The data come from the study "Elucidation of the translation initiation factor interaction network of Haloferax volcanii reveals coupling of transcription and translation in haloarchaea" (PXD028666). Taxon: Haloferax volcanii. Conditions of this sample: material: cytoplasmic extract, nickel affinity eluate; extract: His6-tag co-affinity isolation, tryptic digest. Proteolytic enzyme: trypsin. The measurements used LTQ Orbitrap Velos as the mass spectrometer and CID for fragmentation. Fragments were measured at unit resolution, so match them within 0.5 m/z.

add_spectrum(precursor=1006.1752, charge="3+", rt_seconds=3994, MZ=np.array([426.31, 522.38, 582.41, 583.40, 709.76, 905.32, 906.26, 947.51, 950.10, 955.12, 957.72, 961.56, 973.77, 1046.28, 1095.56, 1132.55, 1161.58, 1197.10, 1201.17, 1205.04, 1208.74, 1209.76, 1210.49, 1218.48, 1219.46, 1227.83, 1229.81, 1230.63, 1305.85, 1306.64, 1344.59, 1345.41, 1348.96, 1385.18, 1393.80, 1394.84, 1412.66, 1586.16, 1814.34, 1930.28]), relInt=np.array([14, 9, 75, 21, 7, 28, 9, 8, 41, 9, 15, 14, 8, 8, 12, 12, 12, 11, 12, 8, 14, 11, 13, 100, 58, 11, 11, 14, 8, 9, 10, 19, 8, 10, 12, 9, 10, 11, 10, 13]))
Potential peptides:
* LHAGEDVELEDGTVVRSEQVVGDPRPGR (prob. 60%)
* something else (prob. 40%)
Measured neutral mass: 3015.504 Da
Assignments: y5 = 582.41 | y17++ = 905.32 | b8++ = 426.31 | b11 +LED = 1208.74 | b21++ = 1132.55 | b23++ +GD = 1218.48 | b25++ +PR = 1344.59 | y5 13C = 583.40